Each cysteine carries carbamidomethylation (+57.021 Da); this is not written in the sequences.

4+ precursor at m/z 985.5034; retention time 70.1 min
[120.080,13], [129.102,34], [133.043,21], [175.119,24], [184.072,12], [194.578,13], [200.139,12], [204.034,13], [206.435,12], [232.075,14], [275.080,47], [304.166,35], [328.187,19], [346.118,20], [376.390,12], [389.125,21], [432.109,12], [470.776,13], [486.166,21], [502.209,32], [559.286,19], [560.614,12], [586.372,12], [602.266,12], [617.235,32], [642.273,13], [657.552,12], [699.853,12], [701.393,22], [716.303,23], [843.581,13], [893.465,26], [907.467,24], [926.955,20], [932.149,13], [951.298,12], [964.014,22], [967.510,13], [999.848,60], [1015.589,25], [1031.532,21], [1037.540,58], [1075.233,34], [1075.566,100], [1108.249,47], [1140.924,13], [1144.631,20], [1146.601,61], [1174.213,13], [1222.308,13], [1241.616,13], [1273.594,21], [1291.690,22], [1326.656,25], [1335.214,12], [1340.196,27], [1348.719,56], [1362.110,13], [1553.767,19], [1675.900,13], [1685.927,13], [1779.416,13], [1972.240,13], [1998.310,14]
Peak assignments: y1 175.119, y5 586.372, y6 701.393, y9 1015.589, y10 1144.631, y11 1291.690, y12 1348.719, y15 1675.900, y24^3 893.465, y27^3 999.848, y28^3 1037.540, y29^3 1075.233, y30^3 1108.249, y31^3 1146.601, y33^3 1222.308, b2 275.080, b3 389.125, b4 502.209, b5 617.235, b6 716.303, int(LDV) 328.187, Imm-F 120.080, Imm-C(cam) 133.043, y29^3 13C 1075.566
What it could be: {"(+43.01)-ACNLDVILGFDGSRDQNVFVAQKGFESKVDAILNR": 0.90}
Molecular formula: C171H272N50O55S | Precursor mass error: +2.5 ppm | Bonds covered: 16 of 34 | Source protein: Collagen alpha-3(VI) chain (COL6A3, P12111) | Stretches of unproven order: A1-C2, G9-D11, G12-V20, A21-K23, S27-V29, A31-N34

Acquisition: Taxonomy: Homo sapiens. Sample details: clinical group: histologically normal; time: fetal; material: testis; extract: basic reversed-phase peptide fractionation; method: basic reversed-phase fractionation, LTQ Orbitrap Elite; fraction: 01. The peptides come from proteins digested with trypsin. Precursor fragmentation: HCD.